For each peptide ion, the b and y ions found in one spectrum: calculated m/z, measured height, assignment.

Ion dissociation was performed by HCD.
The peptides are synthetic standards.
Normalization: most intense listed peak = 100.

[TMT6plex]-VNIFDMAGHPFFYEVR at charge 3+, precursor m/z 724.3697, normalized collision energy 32
175.119	6	y1
274.187	20	y2
329.239	3	b1
403.230	2	y3
443.282	3	b2
479.245	10	y7²⁺
547.775	5	y8²⁺
556.366	8	b3
566.293	4	y4
576.285	2	y9²⁺
607.813	19	b9²⁺
611.804	2	y10²⁺
656.339	2	b10²⁺
677.324	5	y11²⁺
703.434	4	b4
713.362	9	y5
729.874	3	b11²⁺
803.408	3	b12²⁺
818.461	34	b5
860.430	10	y6
884.940	3	b13²⁺
949.461	18	b14²⁺
957.483	100	y7
998.995	1	b15²⁺
1020.539	15	b7
1077.560	50	b8
1094.542	3	y8
1151.563	6	y9
1214.619	5	b9
1222.600	3	y10

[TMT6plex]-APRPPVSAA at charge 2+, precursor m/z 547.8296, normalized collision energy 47
161.092	14	y2
248.124	8	y3
301.207	86	b1
326.211	4	b4²⁺
374.737	4	b5²⁺
444.245	14	y5
467.787	4	b7²⁺
503.306	2	b8²⁺
541.298	100	y6
554.361	4	b3
794.452	25	y8

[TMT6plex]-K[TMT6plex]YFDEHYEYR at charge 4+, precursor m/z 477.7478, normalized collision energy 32
175.119	10	y1
294.218	2	b1²⁺
338.182	20	y2
375.749	4	b2²⁺
384.177	12	y5²⁺
426.901	7	b6³⁺
448.698	7	y6²⁺
449.284	5	b3²⁺
467.225	20	y3
506.797	100	b4²⁺
524.270	1	b8³⁺
571.318	61	b5²⁺
578.624	2	b9³⁺
630.288	63	y4
639.848	11	b6²⁺
767.347	4	y5
896.390	1	y6
1011.417	2	y7

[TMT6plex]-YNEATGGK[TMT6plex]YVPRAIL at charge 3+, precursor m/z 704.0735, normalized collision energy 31
132.102	2	y1
245.186	7	y2
393.234	26	b1
507.276	11	b2
569.377	26	y5
636.319	33	b3
640.356	33	b8²⁺
651.908	20	y10²⁺
668.445	9	y6
702.432	15	y11²⁺
707.356	13	b4
721.888	54	b9²⁺
737.951	48	y12²⁺
771.422	100	b10²⁺
802.472	13	y13²⁺
808.404	7	b5
831.509	11	y7
859.494	30	y14²⁺
897.999	2	b12²⁺

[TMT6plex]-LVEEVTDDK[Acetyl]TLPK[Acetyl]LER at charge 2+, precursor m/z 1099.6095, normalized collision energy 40
175.119	54	y1
304.162	5	y2
343.254	100	b1
417.246	7	y3
442.323	43	b2
571.365	48	b3
587.351	3	y4
684.404	36	y5
700.408	52	b4
797.488	12	y6
799.476	18	b5
898.536	7	y7
900.524	4	b6
1015.551	11	b7
1068.641	38	y8
1130.578	14	b8
1183.668	19	y9
1298.695	3	y10
1300.683	3	b9

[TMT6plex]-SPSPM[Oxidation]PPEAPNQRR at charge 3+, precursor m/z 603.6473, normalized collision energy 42
175.119	30	y1
230.143	2	y3²⁺
317.202	34	b1
331.220	2	y2
335.691	11	y5²⁺
371.209	42	y6²⁺
414.255	1	b2
435.731	2	y7²⁺
459.279	1	y3
484.257	16	y8²⁺
501.287	100	b3
532.783	35	y9²⁺
598.340	3	b4
606.301	1	y10²⁺
654.828	1	y11²⁺
670.374	9	y5
741.411	8	y6
745.375	10	b5
746.870	1	y13²⁺
870.454	2	y7
967.507	8	y8
1064.560	6	y9

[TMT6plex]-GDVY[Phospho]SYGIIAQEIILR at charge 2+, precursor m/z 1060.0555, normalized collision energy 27
175.119	47	y1
287.192	11	b1
288.203	22	y2
401.287	16	y3
402.219	87	b2
501.287	22	b3
514.371	29	y4
643.414	11	y5
744.317	12	b4
771.472	41	y6
831.349	15	b5
842.509	73	y7
955.594	100	y8
994.412	23	b6
1125.699	41	y10
1164.518	29	b8
1277.602	35	b9
1288.762	14	y11
1348.639	20	b10
1375.794	11	y12
1605.740	16	b12
1618.824	15	y13
1717.892	29	y14
1944.992	12	b15

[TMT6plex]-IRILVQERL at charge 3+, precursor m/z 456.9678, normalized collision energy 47
132.102	19	y1
250.181	100	b2²⁺
288.203	40	y2
306.723	19	b3²⁺
343.254	93	b1
363.265	47	b4²⁺
412.800	21	b5²⁺
417.246	16	y3
476.829	26	b6²⁺
499.355	14	b2
513.825	12	y8²⁺
541.350	16	b7²⁺
545.304	42	y4
644.373	93	y5
725.523	12	b4
757.457	56	y6
824.592	9	b5
870.541	14	y7

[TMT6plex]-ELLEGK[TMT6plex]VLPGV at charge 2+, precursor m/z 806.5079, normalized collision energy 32
272.160	10	y3
359.213	6	b1
385.245	3	y4
472.297	5	b2
564.855	9	b6²⁺
585.381	4	b3
614.389	33	b7²⁺
670.931	100	b8²⁺
714.424	6	b4
719.458	2	b9²⁺
747.968	5	b10²⁺
898.592	3	y7
1027.635	2	y8
1128.703	1	b6
1140.719	2	y9
1227.771	2	b7
1253.803	1	y10
1340.855	3	b8

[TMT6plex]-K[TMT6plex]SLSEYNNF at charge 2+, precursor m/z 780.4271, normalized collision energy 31
166.086	3	y1
280.129	11	y2
394.172	4	y3
437.792	6	b4²⁺
502.313	49	b5²⁺
557.235	3	y4
583.845	38	b6²⁺
587.428	12	b1
640.866	100	b7²⁺
674.460	6	b2
697.888	99	b8²⁺
787.544	11	b3
874.576	10	b4
1003.619	28	b5
1166.682	18	b6
1280.725	18	b7
1394.768	2	b8

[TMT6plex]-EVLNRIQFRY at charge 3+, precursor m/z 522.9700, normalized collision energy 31
182.081	17	y1
338.182	6	y2
359.213	33	b1
421.258	61	b5²⁺
441.751	11	y6²⁺
458.281	100	b2
477.800	11	b6²⁺
485.251	33	y3
541.830	61	b7²⁺
555.314	6	y8²⁺
571.365	61	b3
604.849	33	y9²⁺
613.309	78	y4
615.364	28	b8²⁺
685.408	72	b4
726.393	50	y5